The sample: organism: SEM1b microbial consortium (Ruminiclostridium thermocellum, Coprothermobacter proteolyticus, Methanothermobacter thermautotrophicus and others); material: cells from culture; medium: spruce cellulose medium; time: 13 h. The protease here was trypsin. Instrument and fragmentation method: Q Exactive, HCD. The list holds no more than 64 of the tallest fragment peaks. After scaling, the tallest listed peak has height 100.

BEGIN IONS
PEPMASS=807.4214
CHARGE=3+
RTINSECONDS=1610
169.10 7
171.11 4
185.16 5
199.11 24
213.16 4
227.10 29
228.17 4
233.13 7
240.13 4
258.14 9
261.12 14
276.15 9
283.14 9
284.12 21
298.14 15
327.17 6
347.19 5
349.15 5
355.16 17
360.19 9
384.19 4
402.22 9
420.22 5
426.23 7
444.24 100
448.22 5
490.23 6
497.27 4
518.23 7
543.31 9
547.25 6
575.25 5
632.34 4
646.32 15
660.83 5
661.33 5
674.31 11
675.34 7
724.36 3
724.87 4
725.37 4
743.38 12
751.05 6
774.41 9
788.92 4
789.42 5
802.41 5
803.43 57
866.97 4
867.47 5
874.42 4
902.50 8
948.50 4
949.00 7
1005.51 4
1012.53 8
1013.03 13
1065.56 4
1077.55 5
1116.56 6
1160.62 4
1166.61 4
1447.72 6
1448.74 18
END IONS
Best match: GLPEGAYGVKPGQTYVPYVPAEK, probability 99%
Mods: none; Molecular formula: C113H170N26O33; Monoisotopic mass: 2419.2424 Da; Intensity explained: 79%; Cleavages seen: 14 of 22; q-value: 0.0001; Protein: Oligopeptide transporter, OPT family (COPRO5265_1262, B5Y9W7); Position in protein: 5-27; Taxon: Coprothermobacter proteolyticus; Order not fixed by the main ion series: G1-L2, P3-E4, G5-A6, G8-V9, P11-Q13, P17-Y18, E22-K23
Fragment annotation: internal PA 169.10, b2 171.11, internal PE-CO 199.11, internal PE 227.10, internal VK 228.17, internal PY-CO 233.13, y2-H2O 258.14, internal PY 261.12, y2 276.15, internal PGQ 283.14, internal PEG 284.12, internal PAE 298.14, y3 347.19, internal GAYG 349.15, internal PEGA 355.16, internal YVP 360.19, internal PGQT 384.19, y7 2+ 402.22, y4-H2O 426.23, y4 444.24, internal PEGAY 518.23, y5 543.31, internal PGQTY 547.25, internal PEGAYG 575.25, internal PGQTYV 646.32, y13 2+ 724.87, y13 2+ 13C 725.37, y14 2+ 788.92, y14 2+ 13C 789.42, y7 803.43, y16 2+ 866.97, y16 2+ 13C 867.47, y8 902.50, y17 2+ 948.50, y17 2+ 13C 949.00, y19 2+ 1012.53, y19 2+ 13C 1013.03, y9 1065.56, y10 1166.61, y13 1448.74